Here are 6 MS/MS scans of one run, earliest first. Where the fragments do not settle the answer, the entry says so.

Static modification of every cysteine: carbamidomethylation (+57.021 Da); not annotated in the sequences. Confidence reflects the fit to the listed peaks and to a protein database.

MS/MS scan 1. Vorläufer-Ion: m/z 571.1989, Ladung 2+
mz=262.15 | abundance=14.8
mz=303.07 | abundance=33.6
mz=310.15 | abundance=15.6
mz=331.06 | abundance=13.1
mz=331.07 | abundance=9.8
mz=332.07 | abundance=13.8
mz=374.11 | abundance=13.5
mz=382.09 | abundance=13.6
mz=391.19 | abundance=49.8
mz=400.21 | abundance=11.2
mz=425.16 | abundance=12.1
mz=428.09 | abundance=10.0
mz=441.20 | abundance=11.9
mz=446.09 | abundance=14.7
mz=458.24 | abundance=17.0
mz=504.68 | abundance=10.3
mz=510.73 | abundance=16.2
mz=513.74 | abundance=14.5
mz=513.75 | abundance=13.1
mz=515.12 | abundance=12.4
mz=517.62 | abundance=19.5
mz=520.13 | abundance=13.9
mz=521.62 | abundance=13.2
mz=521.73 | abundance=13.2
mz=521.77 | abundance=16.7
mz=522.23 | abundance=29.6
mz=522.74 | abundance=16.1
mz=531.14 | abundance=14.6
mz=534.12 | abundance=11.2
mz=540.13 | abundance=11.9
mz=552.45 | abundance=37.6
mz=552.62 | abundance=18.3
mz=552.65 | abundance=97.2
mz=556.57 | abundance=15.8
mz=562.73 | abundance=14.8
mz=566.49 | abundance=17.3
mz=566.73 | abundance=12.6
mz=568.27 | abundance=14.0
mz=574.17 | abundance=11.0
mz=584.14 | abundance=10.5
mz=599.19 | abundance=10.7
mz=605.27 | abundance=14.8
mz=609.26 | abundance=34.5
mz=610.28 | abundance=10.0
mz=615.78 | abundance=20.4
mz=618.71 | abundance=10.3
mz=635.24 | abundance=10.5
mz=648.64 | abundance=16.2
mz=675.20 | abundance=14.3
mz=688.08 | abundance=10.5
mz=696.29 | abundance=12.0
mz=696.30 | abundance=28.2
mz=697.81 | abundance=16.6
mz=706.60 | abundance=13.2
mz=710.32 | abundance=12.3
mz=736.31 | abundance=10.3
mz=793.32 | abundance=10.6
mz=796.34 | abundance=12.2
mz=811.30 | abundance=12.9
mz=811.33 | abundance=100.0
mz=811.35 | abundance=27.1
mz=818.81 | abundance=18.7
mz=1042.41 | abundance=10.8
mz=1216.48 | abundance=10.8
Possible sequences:
1. SY(ph)DSSMESR | 98%
Identified fragments: y2 at 262.15; a2 at 303.07; b2 at 331.07; y3 at 391.19; b3-H2O at 428.09; b3 at 446.09; b4-H2O at 515.12; y4 at 522.23; y5 at 609.26; y6 at 696.30; y7-H2O at 793.32; y7 at 811.33

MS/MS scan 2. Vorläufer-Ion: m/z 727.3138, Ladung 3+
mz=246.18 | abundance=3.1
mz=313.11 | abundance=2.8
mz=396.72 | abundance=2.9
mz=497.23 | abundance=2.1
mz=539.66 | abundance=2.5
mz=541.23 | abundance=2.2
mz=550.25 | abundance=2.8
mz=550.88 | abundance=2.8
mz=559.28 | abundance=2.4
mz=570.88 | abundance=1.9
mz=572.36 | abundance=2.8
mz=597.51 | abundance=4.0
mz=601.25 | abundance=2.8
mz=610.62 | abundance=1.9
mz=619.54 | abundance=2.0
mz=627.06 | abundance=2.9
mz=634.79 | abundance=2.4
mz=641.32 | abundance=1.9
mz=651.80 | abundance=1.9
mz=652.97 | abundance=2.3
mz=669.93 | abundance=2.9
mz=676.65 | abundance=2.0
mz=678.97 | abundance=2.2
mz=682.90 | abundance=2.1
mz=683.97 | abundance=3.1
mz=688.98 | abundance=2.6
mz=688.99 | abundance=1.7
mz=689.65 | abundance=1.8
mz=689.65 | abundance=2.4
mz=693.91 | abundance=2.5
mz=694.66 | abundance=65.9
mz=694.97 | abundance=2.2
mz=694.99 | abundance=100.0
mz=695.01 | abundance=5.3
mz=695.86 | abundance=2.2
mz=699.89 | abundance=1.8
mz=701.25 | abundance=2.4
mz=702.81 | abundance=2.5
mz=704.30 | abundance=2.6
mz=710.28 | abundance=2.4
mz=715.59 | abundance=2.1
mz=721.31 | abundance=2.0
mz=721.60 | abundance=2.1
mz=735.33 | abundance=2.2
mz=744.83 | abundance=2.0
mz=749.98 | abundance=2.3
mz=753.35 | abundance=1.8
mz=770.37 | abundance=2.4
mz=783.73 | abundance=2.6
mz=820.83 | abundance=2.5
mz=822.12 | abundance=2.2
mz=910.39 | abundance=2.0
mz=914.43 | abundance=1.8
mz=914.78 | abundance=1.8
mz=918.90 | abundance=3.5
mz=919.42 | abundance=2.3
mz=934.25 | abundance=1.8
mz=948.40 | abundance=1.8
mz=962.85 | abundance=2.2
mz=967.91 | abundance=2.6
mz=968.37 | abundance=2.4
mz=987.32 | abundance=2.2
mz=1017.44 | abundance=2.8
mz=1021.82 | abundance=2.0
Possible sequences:
1. GS(ph)QNSSEHRPPASSTSEDVK | 65%
2. GSQNS(ph)SEHRPPASSTSEDVK | 10%
3. GSQNSS(ph)EHRPPASSTSEDVK | 5%
4. other | 20%
Localization is not certain.
Identified fragments for the first candidate: y2 at 246.18; y11++ at 559.28; p-H3PO4+++ at 694.66; p-H3PO4+++ isotope at 694.99; b14-H3PO4++ at 702.81; p-H2O+++ at 721.31; b15-H3PO4++ at 753.35; y14++ at 770.37; y17++ at 914.43; b18-H3PO4++ at 918.90

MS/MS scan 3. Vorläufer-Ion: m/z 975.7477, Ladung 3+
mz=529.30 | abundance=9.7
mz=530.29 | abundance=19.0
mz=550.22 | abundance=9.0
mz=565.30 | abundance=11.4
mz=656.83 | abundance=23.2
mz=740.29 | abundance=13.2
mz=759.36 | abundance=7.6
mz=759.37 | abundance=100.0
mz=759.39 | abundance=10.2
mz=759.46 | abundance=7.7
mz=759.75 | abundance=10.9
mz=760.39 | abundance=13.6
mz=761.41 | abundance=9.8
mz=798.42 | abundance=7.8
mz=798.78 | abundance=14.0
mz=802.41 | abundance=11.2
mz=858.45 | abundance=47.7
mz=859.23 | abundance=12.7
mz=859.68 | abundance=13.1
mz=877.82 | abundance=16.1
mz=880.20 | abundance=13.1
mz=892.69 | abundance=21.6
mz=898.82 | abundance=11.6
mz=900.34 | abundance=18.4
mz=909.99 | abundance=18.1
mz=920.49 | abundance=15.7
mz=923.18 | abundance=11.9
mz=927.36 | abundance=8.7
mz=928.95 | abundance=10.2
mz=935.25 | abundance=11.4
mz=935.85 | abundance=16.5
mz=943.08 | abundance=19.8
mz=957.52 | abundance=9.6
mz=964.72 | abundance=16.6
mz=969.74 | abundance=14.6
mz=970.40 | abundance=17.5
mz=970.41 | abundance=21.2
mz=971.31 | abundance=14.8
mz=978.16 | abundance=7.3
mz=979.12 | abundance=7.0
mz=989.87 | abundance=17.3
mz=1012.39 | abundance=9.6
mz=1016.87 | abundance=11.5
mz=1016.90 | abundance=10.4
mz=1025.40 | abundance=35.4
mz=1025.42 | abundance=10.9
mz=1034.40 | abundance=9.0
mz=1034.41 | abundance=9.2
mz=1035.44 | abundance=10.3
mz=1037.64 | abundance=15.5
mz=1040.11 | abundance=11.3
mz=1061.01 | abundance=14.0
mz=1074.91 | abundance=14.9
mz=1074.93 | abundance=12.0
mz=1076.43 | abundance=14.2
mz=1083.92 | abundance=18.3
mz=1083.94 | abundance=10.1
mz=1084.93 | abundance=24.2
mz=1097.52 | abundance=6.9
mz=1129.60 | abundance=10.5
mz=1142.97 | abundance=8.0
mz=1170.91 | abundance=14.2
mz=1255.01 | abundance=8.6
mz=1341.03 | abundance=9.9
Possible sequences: unidentified

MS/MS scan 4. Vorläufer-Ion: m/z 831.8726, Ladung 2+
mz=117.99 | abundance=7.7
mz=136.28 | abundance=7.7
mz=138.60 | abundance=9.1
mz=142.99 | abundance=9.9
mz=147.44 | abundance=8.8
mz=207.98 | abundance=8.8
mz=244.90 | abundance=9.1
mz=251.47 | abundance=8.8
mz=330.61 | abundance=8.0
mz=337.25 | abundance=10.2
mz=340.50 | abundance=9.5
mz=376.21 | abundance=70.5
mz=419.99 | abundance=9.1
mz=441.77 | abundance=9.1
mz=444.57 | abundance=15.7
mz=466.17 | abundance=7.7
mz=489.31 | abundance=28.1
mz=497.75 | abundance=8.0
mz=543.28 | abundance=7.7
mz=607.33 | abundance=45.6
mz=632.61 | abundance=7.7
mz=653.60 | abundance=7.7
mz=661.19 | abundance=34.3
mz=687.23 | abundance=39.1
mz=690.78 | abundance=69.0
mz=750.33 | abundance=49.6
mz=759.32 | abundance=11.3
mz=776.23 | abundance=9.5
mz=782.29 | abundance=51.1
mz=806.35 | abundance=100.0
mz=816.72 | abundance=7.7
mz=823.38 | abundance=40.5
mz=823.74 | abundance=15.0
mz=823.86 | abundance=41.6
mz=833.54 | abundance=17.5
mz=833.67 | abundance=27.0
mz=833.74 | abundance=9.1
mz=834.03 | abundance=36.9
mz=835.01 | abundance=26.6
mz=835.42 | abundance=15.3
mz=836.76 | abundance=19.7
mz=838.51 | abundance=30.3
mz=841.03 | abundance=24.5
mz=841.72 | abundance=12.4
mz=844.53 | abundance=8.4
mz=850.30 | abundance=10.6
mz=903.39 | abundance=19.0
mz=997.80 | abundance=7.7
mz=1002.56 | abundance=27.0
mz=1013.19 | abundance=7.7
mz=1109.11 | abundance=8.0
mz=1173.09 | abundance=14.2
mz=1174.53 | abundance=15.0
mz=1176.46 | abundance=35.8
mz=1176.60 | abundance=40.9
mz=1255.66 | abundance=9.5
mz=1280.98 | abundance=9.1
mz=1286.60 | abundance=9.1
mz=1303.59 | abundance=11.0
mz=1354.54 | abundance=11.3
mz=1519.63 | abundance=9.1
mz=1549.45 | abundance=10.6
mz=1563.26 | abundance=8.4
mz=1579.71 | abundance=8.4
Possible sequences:
1. S(ph)NYSELREDIQTK | 75%
2. SNYS(ph)ELREDIQTK | 10%
3. other | 15%
Localization is not certain.
Identified fragments for the first candidate: y3 at 376.21; y4 at 489.31; b5 at 661.19; y8 at 1002.56

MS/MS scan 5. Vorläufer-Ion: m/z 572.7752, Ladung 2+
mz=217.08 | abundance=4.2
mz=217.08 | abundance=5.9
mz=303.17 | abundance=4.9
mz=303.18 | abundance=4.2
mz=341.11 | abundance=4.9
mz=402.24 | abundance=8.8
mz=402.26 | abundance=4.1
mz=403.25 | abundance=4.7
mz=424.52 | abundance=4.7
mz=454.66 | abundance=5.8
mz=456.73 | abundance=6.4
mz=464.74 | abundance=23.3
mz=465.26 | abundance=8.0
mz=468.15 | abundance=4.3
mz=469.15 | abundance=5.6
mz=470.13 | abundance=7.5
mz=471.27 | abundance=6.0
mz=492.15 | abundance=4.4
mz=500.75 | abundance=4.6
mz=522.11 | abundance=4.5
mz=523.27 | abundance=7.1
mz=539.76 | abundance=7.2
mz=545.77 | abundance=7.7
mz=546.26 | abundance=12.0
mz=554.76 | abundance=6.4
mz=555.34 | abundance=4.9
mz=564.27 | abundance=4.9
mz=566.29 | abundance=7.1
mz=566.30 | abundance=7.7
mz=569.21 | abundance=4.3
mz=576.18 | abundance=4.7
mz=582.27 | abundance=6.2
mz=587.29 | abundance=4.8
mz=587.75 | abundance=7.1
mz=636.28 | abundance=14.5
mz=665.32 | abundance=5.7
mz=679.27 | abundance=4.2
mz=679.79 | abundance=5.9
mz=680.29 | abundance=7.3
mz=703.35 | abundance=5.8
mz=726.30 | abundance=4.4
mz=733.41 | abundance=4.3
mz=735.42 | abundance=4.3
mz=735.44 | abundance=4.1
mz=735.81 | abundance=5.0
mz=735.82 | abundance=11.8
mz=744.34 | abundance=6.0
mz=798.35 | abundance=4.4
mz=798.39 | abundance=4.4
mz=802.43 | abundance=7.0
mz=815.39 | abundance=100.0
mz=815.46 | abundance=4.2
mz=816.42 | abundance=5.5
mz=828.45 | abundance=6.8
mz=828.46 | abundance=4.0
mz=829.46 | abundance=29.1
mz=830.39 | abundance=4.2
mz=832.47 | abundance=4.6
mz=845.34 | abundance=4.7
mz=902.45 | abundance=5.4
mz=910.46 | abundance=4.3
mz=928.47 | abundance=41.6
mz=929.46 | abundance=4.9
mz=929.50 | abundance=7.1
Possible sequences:
1. SEIY(ph)GLVQR | 98%
Identified fragments: b2 at 217.08; y2 at 303.18; y3 at 402.24; y7++ at 464.74; p-NH3++ at 564.27; y6-NH3 at 798.35; y6 at 815.39; y7 at 928.47

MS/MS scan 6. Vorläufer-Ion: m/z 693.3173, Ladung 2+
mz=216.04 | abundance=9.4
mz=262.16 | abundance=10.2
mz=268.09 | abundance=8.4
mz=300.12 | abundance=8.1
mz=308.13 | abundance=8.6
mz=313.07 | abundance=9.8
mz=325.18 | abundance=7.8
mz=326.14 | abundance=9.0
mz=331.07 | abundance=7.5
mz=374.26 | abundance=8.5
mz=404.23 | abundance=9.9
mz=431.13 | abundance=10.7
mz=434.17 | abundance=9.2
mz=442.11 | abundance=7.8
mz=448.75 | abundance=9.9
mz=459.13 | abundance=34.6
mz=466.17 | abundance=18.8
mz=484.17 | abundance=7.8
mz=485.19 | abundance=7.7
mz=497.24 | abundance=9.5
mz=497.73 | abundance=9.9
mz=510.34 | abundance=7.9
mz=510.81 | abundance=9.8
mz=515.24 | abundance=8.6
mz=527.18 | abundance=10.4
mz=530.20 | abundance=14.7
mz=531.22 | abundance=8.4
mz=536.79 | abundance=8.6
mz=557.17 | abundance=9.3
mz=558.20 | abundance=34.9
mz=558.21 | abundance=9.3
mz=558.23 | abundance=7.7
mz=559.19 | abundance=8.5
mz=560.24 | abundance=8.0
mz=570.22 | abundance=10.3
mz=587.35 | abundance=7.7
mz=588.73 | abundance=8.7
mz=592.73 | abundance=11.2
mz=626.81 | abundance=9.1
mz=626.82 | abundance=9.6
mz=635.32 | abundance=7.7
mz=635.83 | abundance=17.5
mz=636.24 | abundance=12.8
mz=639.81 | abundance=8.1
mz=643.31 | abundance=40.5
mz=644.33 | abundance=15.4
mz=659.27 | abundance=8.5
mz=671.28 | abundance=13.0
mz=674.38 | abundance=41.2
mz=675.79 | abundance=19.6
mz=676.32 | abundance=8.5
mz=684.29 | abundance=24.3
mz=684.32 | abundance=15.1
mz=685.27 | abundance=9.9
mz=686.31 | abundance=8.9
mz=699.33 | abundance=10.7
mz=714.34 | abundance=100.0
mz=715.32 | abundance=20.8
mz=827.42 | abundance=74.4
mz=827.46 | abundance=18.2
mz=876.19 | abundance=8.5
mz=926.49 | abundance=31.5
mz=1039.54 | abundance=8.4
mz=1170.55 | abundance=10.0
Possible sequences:
1. QSSS(ph)EISLAVER | 65%
2. QSS(ph)SEISLAVER | 20%
3. QS(ph)SSEISLAVER | 5%
Localization is not certain.
Identified fragments for the first candidate: y10-H3PO4++ at 536.79; y5 at 587.35; p-H3PO4++ at 644.33; y6 at 674.38; p-H2O++ at 684.32; y10 at 1170.55

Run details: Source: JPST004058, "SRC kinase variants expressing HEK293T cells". The biological source of the sample is Homo sapiens. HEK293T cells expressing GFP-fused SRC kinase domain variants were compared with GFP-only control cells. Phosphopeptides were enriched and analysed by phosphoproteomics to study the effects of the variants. Recorded for this sample: strain: HEK293T; material: cell lysate; extract: TiO2 phosphopeptide enrichment. Digest: trypsin.